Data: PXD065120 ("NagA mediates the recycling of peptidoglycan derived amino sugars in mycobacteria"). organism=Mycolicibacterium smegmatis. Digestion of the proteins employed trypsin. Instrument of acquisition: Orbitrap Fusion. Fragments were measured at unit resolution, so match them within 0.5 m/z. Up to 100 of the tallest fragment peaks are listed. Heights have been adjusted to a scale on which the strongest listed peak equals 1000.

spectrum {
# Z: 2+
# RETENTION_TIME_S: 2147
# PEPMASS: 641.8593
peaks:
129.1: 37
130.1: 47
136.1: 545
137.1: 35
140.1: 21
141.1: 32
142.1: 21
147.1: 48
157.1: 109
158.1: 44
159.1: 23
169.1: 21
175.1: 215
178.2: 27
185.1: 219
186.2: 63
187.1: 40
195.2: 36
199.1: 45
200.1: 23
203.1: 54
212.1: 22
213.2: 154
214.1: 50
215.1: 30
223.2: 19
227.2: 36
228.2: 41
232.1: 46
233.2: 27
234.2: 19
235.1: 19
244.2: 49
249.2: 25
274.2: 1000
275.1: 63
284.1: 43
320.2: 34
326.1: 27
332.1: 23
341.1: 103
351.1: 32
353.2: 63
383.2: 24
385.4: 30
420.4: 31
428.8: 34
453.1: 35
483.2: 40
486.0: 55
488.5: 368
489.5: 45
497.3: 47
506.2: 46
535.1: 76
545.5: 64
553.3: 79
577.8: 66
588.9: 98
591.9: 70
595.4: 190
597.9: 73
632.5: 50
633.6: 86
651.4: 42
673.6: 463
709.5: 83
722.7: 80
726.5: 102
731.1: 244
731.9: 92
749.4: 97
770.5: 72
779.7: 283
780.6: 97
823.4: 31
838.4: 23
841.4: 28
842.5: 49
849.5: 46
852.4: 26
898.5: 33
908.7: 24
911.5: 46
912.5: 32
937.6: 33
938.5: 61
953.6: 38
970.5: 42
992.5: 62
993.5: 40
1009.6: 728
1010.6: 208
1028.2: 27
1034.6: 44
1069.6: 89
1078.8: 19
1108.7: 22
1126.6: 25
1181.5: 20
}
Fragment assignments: 129.1: a1+; 157.1: y1-H2O+; 175.1: y1+; 228.2: a2+; 274.2: y2+; 497.3: b4-NH3+; 709.5: b6-NH3+; 726.5: b6+; 823.4: b7+; 898.5: y8+; 992.5: b9-NH3+; 993.5: b9-NH3+ isotope; 1009.6: b9+; 1010.6: b9+ isotope; 1126.6: y10+
Sequences that fit: {"RVEELVPADVR": "99%"}
Modifications: none
Calculated mass: 1281.7041 Da
Precursor error: -0.0 ppm
Matched intensity: 32%
Cleavages seen: 6 of 10
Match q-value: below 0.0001
From protein: Bifunctional glutamine synthetase adenylyltransferase/adenylyl-removing enzyme (glnE, A0R082)
Location: 347-357
Protein's organism: Mycolicibacterium smegmatis
Measured neutral mass: 1281.704 Da
Order not fixed by the main ion series: V2-E3, E4-V6, A8-D9